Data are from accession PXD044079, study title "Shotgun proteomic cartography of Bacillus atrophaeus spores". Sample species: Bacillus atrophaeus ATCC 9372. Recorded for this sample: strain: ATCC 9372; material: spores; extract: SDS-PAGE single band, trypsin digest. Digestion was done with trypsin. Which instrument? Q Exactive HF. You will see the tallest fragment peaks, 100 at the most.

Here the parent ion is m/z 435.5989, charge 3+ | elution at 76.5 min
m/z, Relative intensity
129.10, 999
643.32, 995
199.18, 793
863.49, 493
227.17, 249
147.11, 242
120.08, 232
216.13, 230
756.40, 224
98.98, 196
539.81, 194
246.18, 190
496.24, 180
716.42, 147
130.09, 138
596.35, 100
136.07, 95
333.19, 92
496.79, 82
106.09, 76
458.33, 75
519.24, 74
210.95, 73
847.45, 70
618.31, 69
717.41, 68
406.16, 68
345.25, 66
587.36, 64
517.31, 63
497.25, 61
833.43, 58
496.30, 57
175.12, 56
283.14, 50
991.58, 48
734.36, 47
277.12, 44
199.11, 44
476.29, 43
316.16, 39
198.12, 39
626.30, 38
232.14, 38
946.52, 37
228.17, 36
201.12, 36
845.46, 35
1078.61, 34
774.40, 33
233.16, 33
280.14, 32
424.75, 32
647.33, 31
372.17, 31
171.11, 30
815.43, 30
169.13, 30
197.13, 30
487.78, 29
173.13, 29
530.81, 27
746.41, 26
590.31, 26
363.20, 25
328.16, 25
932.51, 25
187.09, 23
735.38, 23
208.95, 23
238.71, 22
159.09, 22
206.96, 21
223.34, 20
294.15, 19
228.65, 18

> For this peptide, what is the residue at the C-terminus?
Lysine, written K.

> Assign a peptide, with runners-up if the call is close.
ILSKFEEIVVK
Conf.: high

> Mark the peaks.
147.11 -> y1 +K; 246.18 -> y2 +V; 345.25 -> y3 +V; 173.13 -> y3^2; 458.33 -> y4 +I; 716.42 -> y6 +EE; 863.49 -> y7 +F; 991.58 -> y8 +K; 1078.61 -> y9 +S; 539.81 -> y9^2; 596.35 -> y10^2 +L; 227.17 -> b2 +IL; 847.45 -> b7; 129.10 -> y1-H2O; 130.09 -> y1-NH3; 487.78 -> y8-NH3^2; 530.81 -> y9-H2O^2; 199.18 -> a2; 363.20 -> internal-SKF; 406.16 -> internal-FEE; 476.29 -> internal-LSKF; 519.24 -> internal-FEEI; 120.08 -> imm(F)

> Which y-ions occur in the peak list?
y1, y2, y3, y4, y6, y7, y8, y9 and y10.